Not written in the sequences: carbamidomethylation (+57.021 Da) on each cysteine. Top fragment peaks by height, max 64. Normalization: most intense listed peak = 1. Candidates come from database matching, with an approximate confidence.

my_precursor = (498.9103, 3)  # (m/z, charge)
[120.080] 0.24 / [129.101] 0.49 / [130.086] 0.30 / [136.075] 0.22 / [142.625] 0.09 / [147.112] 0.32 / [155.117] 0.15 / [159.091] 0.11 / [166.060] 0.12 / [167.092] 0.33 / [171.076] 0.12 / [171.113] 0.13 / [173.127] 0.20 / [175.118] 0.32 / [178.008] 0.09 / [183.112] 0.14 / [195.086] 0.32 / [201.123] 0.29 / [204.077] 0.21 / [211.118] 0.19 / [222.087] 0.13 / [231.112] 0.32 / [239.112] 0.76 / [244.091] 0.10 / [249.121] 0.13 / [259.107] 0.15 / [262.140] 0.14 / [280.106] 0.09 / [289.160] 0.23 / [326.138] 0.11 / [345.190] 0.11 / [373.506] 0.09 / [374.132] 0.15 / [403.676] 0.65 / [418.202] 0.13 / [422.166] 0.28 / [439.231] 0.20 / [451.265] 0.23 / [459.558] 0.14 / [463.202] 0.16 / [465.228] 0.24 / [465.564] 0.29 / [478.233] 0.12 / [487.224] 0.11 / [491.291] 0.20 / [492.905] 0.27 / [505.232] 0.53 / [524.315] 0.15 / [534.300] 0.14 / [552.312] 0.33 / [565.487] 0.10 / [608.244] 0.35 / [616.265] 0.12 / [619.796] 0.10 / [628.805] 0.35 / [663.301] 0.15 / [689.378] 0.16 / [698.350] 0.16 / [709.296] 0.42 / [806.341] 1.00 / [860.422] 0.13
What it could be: {"THSLLHPTWCDK": "99%"}
Molecular formula: C66H99N19O19S; Theoretical neutral mass: 1493.7085 Da; Bond coverage: 11 of 11; From protein: Ras association domain-containing protein 1 homolog (rsf-1, Q22744); Protein positions: 169-180; Organism: Caenorhabditis elegans; Observed mass: 1493.709 Da; Order taken from the database: none
Fragment ions: 806.34 y6, 239.11 b2, 403.68 y6^2, 129.10 y1-18, 709.30 y5, 628.81 y10^2, 608.24 y4, 552.31 b5, 147.11 y1, 130.09 y1-17, 201.12 int. SL, 465.56 y11^3+i, 422.17 y3, 492.91 p-18^3, 465.23 y11^3, 451.27 int. HSLL, 439.23 b4, 173.13 int. SL-28, 211.12 a2, 689.38 b6, 463.20 y7-18^2, 524.32 a5, 262.14 y2, 534.30 b5-18, 183.11 int. SL-18, 345.19 b6^2, 159.09 imm(W), 326.14 b3, 619.80 y10-18^2

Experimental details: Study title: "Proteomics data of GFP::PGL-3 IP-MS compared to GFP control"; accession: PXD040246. Organism of origin: Caenorhabditis elegans. The sample: material: embryos; treatment: heat stress (26 °C); extract: GFP-Trap immunoprecipitation. The digest was prepared with trypsin. Measured on Orbitrap Exploris 480 (HCD).